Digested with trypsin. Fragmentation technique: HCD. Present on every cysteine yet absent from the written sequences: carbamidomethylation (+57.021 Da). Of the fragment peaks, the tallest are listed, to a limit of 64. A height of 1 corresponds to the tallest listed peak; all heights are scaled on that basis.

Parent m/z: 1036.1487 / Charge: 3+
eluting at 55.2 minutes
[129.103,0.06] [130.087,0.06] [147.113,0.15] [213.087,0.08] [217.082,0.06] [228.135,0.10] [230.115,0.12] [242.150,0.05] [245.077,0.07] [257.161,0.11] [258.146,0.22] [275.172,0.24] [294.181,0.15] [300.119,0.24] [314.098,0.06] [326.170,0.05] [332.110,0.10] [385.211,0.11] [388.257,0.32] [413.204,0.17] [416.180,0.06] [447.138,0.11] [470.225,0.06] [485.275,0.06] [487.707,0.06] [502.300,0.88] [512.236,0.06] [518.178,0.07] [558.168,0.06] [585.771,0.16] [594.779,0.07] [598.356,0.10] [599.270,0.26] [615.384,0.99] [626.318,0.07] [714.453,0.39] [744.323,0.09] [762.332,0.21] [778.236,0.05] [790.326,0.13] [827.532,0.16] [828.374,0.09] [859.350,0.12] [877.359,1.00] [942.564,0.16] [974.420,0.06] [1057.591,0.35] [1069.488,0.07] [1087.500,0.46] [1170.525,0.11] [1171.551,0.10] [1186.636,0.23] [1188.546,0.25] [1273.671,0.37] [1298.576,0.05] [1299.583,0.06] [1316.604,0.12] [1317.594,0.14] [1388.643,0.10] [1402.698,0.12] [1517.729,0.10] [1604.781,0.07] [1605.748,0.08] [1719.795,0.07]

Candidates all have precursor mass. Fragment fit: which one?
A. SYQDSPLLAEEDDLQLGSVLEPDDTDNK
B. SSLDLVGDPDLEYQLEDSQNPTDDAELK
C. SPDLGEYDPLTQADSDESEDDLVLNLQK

The answer is C.

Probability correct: 99%
Peak labels: 877.359 -> b_8 | 615.384 -> y_5 | 502.300 -> y_4 | 1087.500 -> b_10 | 714.453 -> y_6 | 1273.671 -> y_11 | 1057.591 -> y_9 | 388.257 -> y_3 | 599.270 -> b_6 | 1188.546 -> b_11 | 300.119 -> b_3 | 275.172 -> y_2 | 1186.636 -> y_10 | 258.146 -> y_2-NH3 | 762.332 -> b_7 | 413.204 -> b_4 | 827.532 -> y_7 | 942.564 -> y_8 | 147.113 -> y_1 | 1402.698 -> y_12 | 859.350 -> b_8-H2O | 1316.604 -> b_12 | 230.115 -> internal-TQ | 257.161 -> y_2-H2O | 1170.525 -> b_11-H2O | 447.138 -> internal-DSDE | 385.211 -> a_4 | 332.110 -> internal-SDE | 598.356 -> y_5-NH3 | 228.135 -> internal-LN | 1517.729 -> y_13 | 744.323 -> b_7-H2O | 213.087 -> internal-PD | 1604.781 -> y_14 | 626.318 -> internal-PLTQAD | 245.077 -> internal-DE | 1719.795 -> y_15 | 1069.488 -> b_10-H2O | 217.082 -> internal-ES | 416.180 -> internal-TQAD | 470.225 -> b_5 | 485.275 -> y_4-NH3 | 130.087 -> y_1-NH3 | 974.420 -> b_9 | 512.236 -> internal-PDLGE | 129.103 -> y_1-H2O | 1299.583 -> b_12-NH3 | 314.098 -> internal-SDE-H2O | 242.150 -> internal-LQ | 326.170 -> internal-PDL